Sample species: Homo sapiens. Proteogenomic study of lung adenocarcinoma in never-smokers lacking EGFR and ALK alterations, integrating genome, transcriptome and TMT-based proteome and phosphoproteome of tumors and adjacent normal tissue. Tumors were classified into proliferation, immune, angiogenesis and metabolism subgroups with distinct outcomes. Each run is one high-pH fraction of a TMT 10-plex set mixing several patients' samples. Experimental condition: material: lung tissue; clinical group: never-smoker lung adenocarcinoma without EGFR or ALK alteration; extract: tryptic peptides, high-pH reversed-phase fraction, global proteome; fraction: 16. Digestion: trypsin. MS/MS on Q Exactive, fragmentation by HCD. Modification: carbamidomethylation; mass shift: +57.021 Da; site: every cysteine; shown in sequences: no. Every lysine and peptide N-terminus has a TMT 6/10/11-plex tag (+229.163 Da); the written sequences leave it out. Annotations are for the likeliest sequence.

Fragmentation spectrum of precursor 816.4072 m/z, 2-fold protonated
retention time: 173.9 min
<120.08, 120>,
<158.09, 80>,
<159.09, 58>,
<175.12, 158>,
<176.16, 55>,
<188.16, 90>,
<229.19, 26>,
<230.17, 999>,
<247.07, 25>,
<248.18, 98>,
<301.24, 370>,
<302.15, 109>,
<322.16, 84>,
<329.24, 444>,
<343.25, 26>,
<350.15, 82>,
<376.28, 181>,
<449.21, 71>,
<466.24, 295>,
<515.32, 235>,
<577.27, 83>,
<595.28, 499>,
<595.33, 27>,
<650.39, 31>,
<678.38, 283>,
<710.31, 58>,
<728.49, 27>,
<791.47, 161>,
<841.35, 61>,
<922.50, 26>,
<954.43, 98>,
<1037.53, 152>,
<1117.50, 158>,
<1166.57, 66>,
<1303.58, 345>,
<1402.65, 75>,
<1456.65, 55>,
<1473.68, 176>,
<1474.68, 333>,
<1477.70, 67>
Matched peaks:
230.17  intact tag
595.28  y5
329.24  b1
301.24  a1
1303.58  y10
466.24  y4
678.38  b3
515.32  b2
791.47  b4
1117.50  y9
175.12  y1
1037.53  b6
120.08  immonium F
302.15  y3-NH3
954.43  y8
322.16  internal WY-CO
577.27  y5-H2O
350.15  internal WY
158.09  y1-NH3
449.21  y4-NH3
1166.57  b7
841.35  y7
159.09  immonium W
710.31  y6
650.39  a3
922.50  b5
247.07  internal MD
Candidate: VWYIMDEFGSR - confident
Molecular formula: C73[13C]4H111N16[15N]O20S
Monoisotopic mass: 1630.8017 Da
Mass error: -1.1 ppm
Backbone bonds with an ion: 8 of 10
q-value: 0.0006
Protein: Tubulin--tyrosine ligase-like protein 12 (TTLL12, Q14166)
Protein positions: 190-200
Termini: one end was not made by the enzyme
Order taken from the database: F8-S10